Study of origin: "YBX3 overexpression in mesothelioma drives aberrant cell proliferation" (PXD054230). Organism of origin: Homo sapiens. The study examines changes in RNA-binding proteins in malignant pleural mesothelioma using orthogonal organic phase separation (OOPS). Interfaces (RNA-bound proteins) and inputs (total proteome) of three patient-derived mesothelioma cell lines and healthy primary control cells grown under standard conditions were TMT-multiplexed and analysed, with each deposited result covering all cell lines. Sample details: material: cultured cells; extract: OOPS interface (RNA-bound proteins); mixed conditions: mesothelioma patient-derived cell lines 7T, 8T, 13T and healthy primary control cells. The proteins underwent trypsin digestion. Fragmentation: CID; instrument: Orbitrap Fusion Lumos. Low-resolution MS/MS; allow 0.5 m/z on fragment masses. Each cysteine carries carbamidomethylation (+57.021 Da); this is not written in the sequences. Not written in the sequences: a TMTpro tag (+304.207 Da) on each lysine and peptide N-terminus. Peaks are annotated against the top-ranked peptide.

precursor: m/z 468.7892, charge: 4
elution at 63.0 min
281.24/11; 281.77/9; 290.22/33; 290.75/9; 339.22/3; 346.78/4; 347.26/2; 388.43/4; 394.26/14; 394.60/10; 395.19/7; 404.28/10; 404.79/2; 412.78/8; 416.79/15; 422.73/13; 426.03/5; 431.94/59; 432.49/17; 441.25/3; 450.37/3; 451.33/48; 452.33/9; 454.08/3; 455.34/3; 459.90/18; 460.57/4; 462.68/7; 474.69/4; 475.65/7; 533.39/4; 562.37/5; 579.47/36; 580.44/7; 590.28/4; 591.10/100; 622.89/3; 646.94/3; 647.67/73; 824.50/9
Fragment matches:
451.33,y1+
579.47,y2+
290.22,y2++
346.78,y3++
533.39,b4++
591.10,b5++
647.67,b6++
562.37,y2-NH3+
404.28,b1+ or y4++
452.33,y1+ isotope
580.44,y2+ isotope
Potential peptides:
- VNKDDIQK: 99%
Modifications: only the fixed ones | Elemental formula: C64[13C]21H145N15[15N]6O24 | Matched intensity: 56% | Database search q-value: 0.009 | Order not fixed by the main ion series: V1-D4